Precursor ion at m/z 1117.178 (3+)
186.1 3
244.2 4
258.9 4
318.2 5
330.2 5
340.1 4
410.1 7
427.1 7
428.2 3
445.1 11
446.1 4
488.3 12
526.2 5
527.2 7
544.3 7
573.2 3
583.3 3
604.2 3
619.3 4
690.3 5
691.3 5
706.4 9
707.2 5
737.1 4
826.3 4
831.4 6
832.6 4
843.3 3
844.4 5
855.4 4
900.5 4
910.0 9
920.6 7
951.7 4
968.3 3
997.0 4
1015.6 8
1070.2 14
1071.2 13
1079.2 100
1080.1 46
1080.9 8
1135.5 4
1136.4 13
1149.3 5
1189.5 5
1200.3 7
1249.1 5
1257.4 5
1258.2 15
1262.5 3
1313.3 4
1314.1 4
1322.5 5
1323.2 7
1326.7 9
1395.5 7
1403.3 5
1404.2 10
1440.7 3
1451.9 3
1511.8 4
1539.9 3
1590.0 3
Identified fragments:
* 318.2 = y3 +GNK
* 488.3 = y5 +GL
* 619.3 = y6 +M
* 706.4 = y7 +S
* 843.3 = y8 +H
* 1189.5 = y11 +FQA
* 1326.7 = y12 +H
* 1079.2 = y20^2
* 1135.5 = y21^2 +I
* 1200.3 = y22^2 +E
* 330.2 = b4
* 445.1 = b5 +D
* 544.3 = b6 +V
* 244.2 = y2-17
* 1070.2 = y20-18^2
* 526.2 = b6-18
* 527.2 = b6-17
* 690.3 = b7-17
* 446.1 = b5 isotope
Candidates:
* SGNADVYEN[Deamidated]EIPGGQYTNLHFQAHSMGLGNK (fairly high)
PTMs: deamidation on N9; Formula: C144H213N41O50S; Calculated mass: 3348.5106 Da; Bond coverage: 13 of 30

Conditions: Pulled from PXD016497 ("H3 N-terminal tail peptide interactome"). Species of origin: Xenopus laevis. Sample conditions: material: egg extract; extract: biotinylated H3.3 N-terminal tail peptide pull-down, streptavidin beads. Proteins were subjected to digestion with trypsin. Precursors were fragmented using HCD; instrument: Orbitrap Fusion. Fragment m/z values are accurate only to about 0.5.